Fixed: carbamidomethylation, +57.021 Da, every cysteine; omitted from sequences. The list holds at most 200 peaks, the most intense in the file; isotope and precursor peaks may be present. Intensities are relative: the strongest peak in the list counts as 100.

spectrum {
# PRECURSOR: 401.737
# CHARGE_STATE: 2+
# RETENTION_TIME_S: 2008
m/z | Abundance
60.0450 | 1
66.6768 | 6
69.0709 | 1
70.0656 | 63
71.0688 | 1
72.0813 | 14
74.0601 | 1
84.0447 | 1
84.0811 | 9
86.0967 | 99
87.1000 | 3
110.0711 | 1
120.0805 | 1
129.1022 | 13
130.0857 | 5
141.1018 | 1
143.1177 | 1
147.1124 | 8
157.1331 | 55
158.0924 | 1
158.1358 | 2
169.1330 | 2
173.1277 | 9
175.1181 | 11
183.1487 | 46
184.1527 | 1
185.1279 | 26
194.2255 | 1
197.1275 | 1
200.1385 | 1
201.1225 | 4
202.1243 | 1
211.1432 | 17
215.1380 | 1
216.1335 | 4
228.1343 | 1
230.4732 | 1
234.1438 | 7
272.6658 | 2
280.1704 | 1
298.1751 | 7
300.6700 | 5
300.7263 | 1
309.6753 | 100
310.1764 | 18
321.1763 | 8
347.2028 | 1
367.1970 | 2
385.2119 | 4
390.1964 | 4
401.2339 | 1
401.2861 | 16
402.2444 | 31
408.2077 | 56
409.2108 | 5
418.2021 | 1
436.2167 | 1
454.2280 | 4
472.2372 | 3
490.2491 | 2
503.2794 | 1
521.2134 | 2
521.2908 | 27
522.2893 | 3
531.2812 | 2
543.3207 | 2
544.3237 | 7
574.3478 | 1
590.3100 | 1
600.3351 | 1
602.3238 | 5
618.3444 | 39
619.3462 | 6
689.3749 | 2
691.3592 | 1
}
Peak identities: y6++ 309.6753 | immonium L/I 86.0967 | immonium P 70.0656 | y4 408.2077 | a2 157.1331 | internal PI-CO 183.1487 | y6 618.3444 | y5 521.2908 | b2 185.1279 | y6++ iso1 310.1764 | internal PI 211.1432 | y1-H2O 129.1022 | immonium K-NH3 84.0811 | internal IS-CO 173.1277 | y3 321.1763 | y1 147.1124 | y2 234.1438 | internal PIS 298.1751 | y6 iso1 619.3462 | y4 iso1 409.2108 | y6-H2O++ 300.6700 | y1-NH3 130.0857 | y4-H2O 390.1964 | y2-H2O 216.1335 | internal IS 201.1225 | internal PISSS 472.2372 | immonium L/I iso1 87.1000 | y5 iso1 522.2893 | y7 689.3749 | a2 iso1 158.1358 | immonium P iso1 71.0688 | internal PI-CO iso1 184.1527 | y6-H2O 600.3351 | y5-H2O 503.2794 | internal IS iso1 202.1243 | immonium S 60.0450
Putative peptide: LAPISSSK
Estimated confidence: almost certain, 99%
Modifications: none; Monoisotopic mass: 801.4596 Da; Matched intensity: 83%; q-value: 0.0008; Source protein: Protein arginine N-methyltransferase 5 (Prmt5, Q8CIG8); Species: Mus musculus; Observed mass: 801.459 Da; Peptide ends: one end was not made by the enzyme; Order taken from the database: none

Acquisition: The sample comes from Mus musculus. The study asks how Anks3 mediates cilia-dependent polycystin signaling in the kidney. Anks3 was immunoprecipitated from primary kidney cell cultures of an inducible Pkd1 conditional mouse line, with (Pkd1 knockout) or without (wild type) in vitro doxycycline induction, three mice each. The Anks3 interactors and phosphorylation changes were compared by label-free proteomics. Sample conditions: strain: Pkd1 flox/flox; Pax8rtTA; TetOCre; material: primary kidney cell culture; extract: anti-Anks3 immunoprecipitate, 75 kDa gel band. The proteins were cleaved with trypsin. Run on Q Exactive Plus.